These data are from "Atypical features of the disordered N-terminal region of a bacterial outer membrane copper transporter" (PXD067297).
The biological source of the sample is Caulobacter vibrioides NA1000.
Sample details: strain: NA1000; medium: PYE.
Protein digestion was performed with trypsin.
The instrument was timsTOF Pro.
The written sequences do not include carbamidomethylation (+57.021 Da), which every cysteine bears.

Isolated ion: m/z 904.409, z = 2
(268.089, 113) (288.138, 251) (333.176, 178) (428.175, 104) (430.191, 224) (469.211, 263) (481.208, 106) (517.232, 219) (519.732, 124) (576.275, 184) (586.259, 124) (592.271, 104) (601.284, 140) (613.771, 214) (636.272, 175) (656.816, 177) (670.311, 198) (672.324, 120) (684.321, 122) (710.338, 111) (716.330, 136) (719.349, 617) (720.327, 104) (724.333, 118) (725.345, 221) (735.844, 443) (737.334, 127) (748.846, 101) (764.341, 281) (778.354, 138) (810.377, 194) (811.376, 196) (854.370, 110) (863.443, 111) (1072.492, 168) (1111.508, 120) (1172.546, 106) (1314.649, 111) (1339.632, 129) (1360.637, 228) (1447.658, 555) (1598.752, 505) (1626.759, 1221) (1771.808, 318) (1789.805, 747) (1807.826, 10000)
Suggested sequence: STATSSTTSQHHIMGVY, highly likely, 90%
PTMs: none | Calculated mass: 1806.8207 Da | Intensity explained: 79% | Protein match: Acetylornithine aminotransferase 2 (argD2, Q9A652) | Position in protein: 2-18 | Taxon: Caulobacter vibrioides
Peak annotations: 288.138 MGV internal | 430.191 b5-H2O | 469.211 y4 | 517.232 b6-H2O | 613.771 b12^2+ | 636.272 b7 | 670.311 b13^2+ | 719.349 y6 | 724.333 y13^2+ | 735.844 b14^2+ | 737.334 b8 | 764.341 b15^2+ | 810.377 y15^2+ | 1172.546 y10 | 1339.632 b13 | 1360.637 y12 | 1447.658 y13 | 1598.752 a16 | 1626.759 b16 | 1807.826 precursor